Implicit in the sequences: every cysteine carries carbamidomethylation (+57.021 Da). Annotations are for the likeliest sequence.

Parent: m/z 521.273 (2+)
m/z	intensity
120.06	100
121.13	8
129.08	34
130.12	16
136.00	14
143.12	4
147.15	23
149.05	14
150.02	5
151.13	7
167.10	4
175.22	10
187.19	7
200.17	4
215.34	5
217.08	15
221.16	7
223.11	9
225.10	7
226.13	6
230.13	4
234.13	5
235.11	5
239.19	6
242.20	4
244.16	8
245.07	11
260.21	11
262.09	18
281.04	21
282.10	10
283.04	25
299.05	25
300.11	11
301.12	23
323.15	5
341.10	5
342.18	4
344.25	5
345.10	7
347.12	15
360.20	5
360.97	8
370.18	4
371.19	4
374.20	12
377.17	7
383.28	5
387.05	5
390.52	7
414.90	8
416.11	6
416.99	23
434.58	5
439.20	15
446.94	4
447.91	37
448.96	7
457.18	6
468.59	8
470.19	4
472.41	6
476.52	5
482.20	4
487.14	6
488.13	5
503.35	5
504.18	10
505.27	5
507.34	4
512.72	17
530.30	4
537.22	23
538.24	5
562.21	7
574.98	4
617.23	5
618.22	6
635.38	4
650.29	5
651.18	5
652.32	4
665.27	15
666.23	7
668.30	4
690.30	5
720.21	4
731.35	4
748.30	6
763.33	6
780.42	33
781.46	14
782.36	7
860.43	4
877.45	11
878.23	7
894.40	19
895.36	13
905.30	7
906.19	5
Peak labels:
147.15,y1
262.09,y2
504.18,y4
618.22,y5
894.40,y7
447.91,y7 2+
780.42,b6
129.08,y1-H2O
245.07,y2-NH3
877.45,b7-H2O or y7-NH3
136.00,Y immonium
ID: FIYNNKN[Deamidated]K
Certainty: 0.99
Other contenders: none
PTMs: deamidation on N7 | Calculated monoisotopic mass: 1040.5291 Da | Explained intensity: 21%

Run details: Species of origin: Plasmodium berghei anka. The fragment scans are low resolution (about ±0.5 m/z).